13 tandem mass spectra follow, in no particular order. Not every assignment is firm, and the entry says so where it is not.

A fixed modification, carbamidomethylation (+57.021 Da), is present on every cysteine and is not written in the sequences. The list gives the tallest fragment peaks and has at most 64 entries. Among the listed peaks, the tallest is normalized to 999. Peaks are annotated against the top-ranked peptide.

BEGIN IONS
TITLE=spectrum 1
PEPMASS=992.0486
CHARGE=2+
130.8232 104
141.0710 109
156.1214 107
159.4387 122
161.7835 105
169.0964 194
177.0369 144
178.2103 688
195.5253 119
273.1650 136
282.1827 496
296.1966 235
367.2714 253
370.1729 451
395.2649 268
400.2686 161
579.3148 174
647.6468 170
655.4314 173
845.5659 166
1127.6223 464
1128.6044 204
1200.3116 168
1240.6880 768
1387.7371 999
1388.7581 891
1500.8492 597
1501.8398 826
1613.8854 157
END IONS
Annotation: [(1387.74, "y12"), (1501.84, "y13 M+1"), (1240.69, "y11"), (1500.85, "y13"), (282.18, "internal-PAI"), (1127.62, "y10"), (370.17, "b4"), (395.26, "internal-PAII"), (169.10, "internal-PA"), (579.31, "b6-NH3"), (655.43, "y6"), (400.27, "y3")]
Possible peptides: {"NSPAIIFIDELDAIAPKR": 0.90}
Modifications: none
Elemental formula: C90H147N23O27
Calculated mass: 1982.0837 Da
Precursor error: -0.5 ppm
Explained intensity: 59%
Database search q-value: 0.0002

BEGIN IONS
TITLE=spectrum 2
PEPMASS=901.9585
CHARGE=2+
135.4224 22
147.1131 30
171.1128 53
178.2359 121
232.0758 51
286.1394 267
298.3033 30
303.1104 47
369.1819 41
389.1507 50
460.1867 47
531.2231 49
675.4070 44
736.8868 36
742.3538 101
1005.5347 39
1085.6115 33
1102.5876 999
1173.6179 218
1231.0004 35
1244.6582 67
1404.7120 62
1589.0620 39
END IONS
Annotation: [(1102.59, "y10"), (286.14, "b3"), (1173.62, "y11"), (1244.66, "y12"), (1404.71, "y13"), (171.11, "b2"), (232.08, "internal-CA"), (389.15, "internal-DLC"), (303.11, "internal-CAA"), (460.19, "internal-DLCA"), (675.41, "y6"), (1005.53, "y9"), (147.11, "y1")]
Possible peptides: {"AVDLCAAPGSWSQVLTK": 0.99}
Modifications: only the fixed ones
Elemental formula: C79H127N21O25S
Calculated mass: 1801.9033 Da
Precursor error: -0.5 ppm
Explained intensity: 80%
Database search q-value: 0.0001

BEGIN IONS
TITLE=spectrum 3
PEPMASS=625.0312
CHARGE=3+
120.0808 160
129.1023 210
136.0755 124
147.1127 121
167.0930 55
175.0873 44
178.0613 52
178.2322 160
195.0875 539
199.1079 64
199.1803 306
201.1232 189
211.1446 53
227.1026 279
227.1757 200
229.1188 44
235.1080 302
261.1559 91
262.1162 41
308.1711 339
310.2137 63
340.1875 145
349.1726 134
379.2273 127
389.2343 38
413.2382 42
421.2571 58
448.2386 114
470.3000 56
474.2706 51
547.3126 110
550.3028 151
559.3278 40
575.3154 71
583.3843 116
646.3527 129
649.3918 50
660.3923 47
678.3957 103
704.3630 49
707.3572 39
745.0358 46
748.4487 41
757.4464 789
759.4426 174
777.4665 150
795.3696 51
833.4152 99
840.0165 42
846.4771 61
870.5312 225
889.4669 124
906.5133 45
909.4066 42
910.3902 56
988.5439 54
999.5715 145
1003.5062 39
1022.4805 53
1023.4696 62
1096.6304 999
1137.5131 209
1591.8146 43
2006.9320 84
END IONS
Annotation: [(1096.63, "y10"), (757.45, "y7"), (195.09, "b2"), (308.17, "b3"), (199.18, "internal-II-CO"), (227.10, "internal-PE"), (870.53, "y8"), (129.10, "y1-H2O"), (227.18, "internal-II"), (759.44, "b7-H2O"), (550.30, "b5"), (777.47, "b7"), (999.57, "y9"), (340.19, "internal-PEL"), (349.17, "y3"), (379.23, "y7++"), (147.11, "y1"), (448.24, "y4"), (547.31, "y5"), (678.40, "b6"), (199.11, "internal-PE-CO"), (310.21, "internal-PLV"), (421.26, "b4"), (470.30, "internal-IEKV"), (167.09, "a2"), (211.14, "internal-LP"), (649.39, "internal-PELPLV"), (660.39, "y6"), (175.09, "y3++"), (840.02, "y15++"), (389.23, "b7++")]
Possible peptides: {"GHIIEKVPELPLVVSDK": 0.99}
Modifications: none
Elemental formula: C86H145N21O25
Calculated mass: 1872.0720 Da
Precursor error: -0.1 ppm
Explained intensity: 68%
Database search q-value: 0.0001

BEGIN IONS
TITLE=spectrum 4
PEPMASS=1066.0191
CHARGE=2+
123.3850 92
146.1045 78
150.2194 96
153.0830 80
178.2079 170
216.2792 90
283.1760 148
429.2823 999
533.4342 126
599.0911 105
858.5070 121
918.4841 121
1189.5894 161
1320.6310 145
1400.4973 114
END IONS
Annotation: [(429.28, "y4"), (1189.59, "y10"), (283.18, "internal-PGK"), (1320.63, "y11")]
Possible peptides: {"NPDGSLNLMTWECAIPGKK": 0.60}

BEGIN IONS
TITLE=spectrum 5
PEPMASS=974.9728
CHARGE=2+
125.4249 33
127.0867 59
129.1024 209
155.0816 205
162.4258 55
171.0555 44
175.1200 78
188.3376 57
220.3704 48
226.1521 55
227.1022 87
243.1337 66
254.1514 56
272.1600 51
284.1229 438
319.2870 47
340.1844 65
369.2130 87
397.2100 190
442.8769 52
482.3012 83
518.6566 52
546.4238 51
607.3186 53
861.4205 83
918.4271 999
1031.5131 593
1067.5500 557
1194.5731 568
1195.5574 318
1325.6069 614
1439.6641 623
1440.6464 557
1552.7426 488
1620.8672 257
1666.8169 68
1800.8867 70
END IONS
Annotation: [(918.43, "b8"), (1439.66, "y12"), (1325.61, "y11"), (1031.51, "b9"), (1194.57, "y10"), (1552.74, "y13"), (284.12, "b3"), (155.08, "b2"), (397.21, "b4"), (227.10, "internal-PE"), (369.21, "a4"), (861.42, "y7"), (175.12, "y1"), (243.13, "internal-EL"), (340.18, "internal-PEL"), (127.09, "a2"), (607.32, "b6-NH3")]
Possible peptides: {"GPELLNMYIGQSEENVR": 0.99}
Modifications: none
Elemental formula: C83H133N23O29S
Calculated mass: 1947.9360 Da
Precursor error: -2.6 ppm
Explained intensity: 66%
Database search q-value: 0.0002

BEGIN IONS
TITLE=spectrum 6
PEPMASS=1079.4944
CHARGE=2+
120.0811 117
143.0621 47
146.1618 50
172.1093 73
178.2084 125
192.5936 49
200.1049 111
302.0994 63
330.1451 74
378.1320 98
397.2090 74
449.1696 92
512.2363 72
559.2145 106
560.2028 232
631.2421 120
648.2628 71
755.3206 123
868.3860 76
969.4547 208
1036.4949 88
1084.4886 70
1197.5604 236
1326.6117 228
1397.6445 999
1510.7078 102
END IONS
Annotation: [(1397.64, "y12"), (1197.56, "y10"), (560.20, "b5-NH3"), (1326.61, "y11"), (969.45, "y8"), (755.32, "y6"), (631.24, "b6-NH3"), (120.08, "immonium F"), (200.10, "b2"), (559.21, "b5-H2O"), (378.13, "internal-FDD"), (449.17, "internal-AFDD"), (397.21, "y3"), (330.15, "b3-NH3"), (172.11, "a2"), (512.24, "y4"), (648.26, "b6"), (1084.49, "y9"), (302.10, "internal-DDA")]
Possible peptides: {"QAFDDAIAELDTLNEDSYK": 0.99}
Modifications: none
Elemental formula: C93H140N22O37
Calculated mass: 2156.9750 Da
Precursor error: -0.3 ppm
Explained intensity: 86%
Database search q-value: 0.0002

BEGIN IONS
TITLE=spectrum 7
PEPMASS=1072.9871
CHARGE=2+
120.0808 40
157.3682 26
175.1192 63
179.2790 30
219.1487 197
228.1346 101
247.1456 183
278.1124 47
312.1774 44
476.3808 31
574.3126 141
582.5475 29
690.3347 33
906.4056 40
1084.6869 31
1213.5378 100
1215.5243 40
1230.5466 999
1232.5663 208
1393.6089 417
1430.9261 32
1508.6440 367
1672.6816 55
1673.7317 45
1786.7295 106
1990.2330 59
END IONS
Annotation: [(1230.55, "y10"), (1393.61, "y11"), (1508.64, "y12"), (219.15, "a2"), (247.15, "b2"), (574.31, "y4"), (228.13, "internal-IN"), (1213.54, "y10-NH3"), (175.12, "y1"), (278.11, "internal-NY"), (312.18, "y2"), (120.08, "immonium F")]
Possible peptides: {"FVINYDYPNNSEDYVHR": 0.90}
Modifications: none
Elemental formula: C97H133N25O31
Calculated mass: 2143.9599 Da
Precursor error: -0.1 ppm
Explained intensity: 78%
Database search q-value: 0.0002

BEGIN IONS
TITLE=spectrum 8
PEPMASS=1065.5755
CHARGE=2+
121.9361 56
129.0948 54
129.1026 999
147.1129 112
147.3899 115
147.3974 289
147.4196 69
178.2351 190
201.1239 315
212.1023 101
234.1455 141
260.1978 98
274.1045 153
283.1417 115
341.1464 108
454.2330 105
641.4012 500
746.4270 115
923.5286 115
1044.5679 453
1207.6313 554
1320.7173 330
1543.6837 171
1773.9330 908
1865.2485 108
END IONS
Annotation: [(129.10, "y1-H2O"), (1773.93, "y16"), (1207.63, "y11"), (641.40, "y6"), (1044.57, "y10"), (1320.72, "y12"), (201.12, "a2"), (283.14, "internal-PNA"), (923.53, "b8"), (147.11, "y1"), (341.15, "internal-PEN"), (454.23, "internal-PENL"), (212.10, "internal-PN"), (260.20, "y2")]
Possible peptides: {"DIKPENLLYSSTQPNAVLK": 0.90}
Modifications: none
Elemental formula: C95H156N24O31
Calculated mass: 2129.1368 Da
Precursor error: -0.2 ppm
Explained intensity: 77%
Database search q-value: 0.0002

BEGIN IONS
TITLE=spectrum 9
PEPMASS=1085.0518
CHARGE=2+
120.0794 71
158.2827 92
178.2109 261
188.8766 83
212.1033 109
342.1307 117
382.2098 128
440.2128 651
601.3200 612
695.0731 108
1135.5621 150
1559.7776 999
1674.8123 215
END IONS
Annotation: [(1559.78, "y13"), (440.21, "internal-PGGLD"), (601.32, "y5"), (1674.81, "y14"), (1135.56, "y9"), (382.21, "b5"), (342.13, "internal-PDE"), (212.10, "internal-GPG")]
Possible peptides: {"LGPGGLDPVEVYEELPDELK": 0.90}
Modifications: none
Elemental formula: C98H153N21O34
Calculated mass: 2168.0889 Da
Precursor error: +0.1 ppm
Explained intensity: 83%
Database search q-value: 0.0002

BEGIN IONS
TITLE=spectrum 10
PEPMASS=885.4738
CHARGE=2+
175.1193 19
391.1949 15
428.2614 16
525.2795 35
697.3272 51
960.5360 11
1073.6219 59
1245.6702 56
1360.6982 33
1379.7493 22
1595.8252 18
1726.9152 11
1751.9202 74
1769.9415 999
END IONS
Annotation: [(1769.94, "p"), (1073.62, "y9"), (1245.67, "y11"), (697.33, "b7"), (525.28, "b5"), (1360.70, "y12"), (1379.75, "b13"), (175.12, "y1"), (1595.83, "b15"), (391.19, "y3"), (960.54, "y8")]
Possible peptides: {"GPVRDGDILTLLESER": 0.90}
Modifications: none
Elemental formula: C75H128N22O27
Calculated mass: 1768.9319 Da
Precursor error: +0.6 ppm
Explained intensity: 93%
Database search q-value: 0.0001

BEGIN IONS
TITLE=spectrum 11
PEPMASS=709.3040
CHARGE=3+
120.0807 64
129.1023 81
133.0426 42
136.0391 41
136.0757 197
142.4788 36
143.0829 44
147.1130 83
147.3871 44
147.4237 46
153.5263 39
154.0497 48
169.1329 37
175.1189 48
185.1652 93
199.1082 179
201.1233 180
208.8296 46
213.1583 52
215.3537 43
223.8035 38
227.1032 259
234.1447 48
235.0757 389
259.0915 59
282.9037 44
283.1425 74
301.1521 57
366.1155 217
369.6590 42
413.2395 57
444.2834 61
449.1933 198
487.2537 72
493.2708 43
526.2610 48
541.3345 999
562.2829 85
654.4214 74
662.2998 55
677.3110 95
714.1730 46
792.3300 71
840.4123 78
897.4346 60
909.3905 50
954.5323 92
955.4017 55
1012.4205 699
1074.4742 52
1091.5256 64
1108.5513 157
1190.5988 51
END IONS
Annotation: [(1012.42, "y9"), (449.19, "y4"), (136.08, "immonium Y"), (677.31, "y6"), (562.28, "y5"), (792.33, "y7"), (259.09, "b2"), (955.40, "y8"), (175.12, "y1"), (133.04, "immonium C(cam)")]
Possible peptides: {"EEEEEALNAVGYDDIGGCR": 0.90}
Modifications: only the fixed ones
Elemental formula: C86H132N24O37S
Calculated mass: 2124.8906 Da
Precursor error: -0.2 ppm
Explained intensity: 26%
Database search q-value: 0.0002

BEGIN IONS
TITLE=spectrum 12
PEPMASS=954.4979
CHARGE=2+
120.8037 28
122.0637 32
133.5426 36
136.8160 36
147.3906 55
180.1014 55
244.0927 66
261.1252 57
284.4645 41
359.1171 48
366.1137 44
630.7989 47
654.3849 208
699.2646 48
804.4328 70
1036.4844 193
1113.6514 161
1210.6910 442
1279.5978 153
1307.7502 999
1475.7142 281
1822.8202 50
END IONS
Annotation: [(1307.75, "y12"), (1210.69, "y11"), (654.38, "y12++"), (1113.65, "y10"), (804.43, "y7"), (244.09, "b3"), (359.12, "b4")]
Possible peptides: {"DGADLEPPPIVVATINMR": 0.90}
Modifications: none
Elemental formula: C83H138N22O27S
Calculated mass: 1906.9822 Da
Precursor error: -0.5 ppm
Explained intensity: 63%
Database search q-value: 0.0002

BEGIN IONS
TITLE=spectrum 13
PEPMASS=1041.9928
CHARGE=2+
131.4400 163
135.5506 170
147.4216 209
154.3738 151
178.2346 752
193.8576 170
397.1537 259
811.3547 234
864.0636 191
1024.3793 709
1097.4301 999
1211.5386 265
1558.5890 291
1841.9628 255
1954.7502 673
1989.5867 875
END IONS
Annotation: [(1097.43, "y11"), (811.35, "y7")]
Possible peptides: {"ATTNGTITIIGGGDTATCCAK": 0.60}

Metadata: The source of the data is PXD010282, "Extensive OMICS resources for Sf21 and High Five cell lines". Species listed for the study: Spodoptera frugiperda and Trichoplusia ni. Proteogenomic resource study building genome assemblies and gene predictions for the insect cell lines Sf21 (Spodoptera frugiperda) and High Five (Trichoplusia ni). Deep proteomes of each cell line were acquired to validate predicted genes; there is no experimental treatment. Proteins were cut into peptides with trypsin. Multiply charged fragments may be listed at their singly charged m/z, since the data were charge-deconvoluted.